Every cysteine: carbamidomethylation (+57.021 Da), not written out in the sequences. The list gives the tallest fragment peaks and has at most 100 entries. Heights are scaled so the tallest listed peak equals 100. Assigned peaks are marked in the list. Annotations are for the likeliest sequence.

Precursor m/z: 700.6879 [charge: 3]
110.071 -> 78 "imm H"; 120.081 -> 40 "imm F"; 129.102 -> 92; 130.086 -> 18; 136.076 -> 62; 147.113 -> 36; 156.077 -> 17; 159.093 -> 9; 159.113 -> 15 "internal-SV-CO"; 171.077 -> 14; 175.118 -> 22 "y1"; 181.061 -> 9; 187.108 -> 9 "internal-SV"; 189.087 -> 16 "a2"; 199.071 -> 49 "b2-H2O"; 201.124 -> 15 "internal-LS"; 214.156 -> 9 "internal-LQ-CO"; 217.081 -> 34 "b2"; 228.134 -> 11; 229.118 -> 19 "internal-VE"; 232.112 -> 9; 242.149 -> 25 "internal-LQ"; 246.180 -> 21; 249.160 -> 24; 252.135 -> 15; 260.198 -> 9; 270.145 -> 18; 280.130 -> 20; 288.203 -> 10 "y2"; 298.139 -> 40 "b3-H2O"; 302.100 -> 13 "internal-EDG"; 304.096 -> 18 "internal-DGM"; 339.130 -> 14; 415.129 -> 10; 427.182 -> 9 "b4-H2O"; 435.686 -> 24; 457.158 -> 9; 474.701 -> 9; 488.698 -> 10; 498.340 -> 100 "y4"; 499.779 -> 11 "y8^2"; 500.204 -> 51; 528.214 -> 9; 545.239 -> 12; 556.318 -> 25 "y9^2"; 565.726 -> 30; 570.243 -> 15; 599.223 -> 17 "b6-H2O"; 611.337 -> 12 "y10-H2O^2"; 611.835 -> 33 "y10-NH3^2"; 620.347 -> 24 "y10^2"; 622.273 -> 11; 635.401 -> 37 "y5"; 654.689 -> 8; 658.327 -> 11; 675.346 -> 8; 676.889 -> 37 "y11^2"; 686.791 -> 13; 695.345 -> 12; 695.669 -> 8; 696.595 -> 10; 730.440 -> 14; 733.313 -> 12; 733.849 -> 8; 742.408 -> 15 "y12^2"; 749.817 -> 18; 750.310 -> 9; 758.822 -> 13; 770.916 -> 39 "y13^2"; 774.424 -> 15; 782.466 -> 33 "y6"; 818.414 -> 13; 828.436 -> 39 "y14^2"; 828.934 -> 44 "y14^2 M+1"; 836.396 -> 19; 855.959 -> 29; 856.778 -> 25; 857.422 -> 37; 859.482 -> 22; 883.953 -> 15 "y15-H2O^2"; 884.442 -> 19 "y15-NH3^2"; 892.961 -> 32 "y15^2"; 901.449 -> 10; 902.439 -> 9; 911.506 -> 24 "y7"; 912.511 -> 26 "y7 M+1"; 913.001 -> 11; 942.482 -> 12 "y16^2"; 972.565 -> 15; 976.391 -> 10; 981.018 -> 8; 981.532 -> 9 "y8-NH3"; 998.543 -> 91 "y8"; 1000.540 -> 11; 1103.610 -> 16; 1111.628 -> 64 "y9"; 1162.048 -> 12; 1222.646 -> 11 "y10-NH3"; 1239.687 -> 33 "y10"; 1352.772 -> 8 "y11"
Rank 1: ESVEDGMLQLSEFHPLLR (0.99)
Modifications: none
Calculated mass: 2099.0357 Da
Bonds covered: 15 of 17
Species: Mus musculus
Observed mass: 2099.042 Da

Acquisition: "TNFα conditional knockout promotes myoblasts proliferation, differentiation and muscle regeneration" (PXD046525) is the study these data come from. The sample was taken from Mus musculus. Conditions of this sample: material: primary myoblasts; genotype: floxed control (Tnf flox); time: 2 days differentiation; extract: cytoplasmic protein fraction. Proteolysis: trypsin. Instrument: Orbitrap Exploris 480; fragmentation: HCD.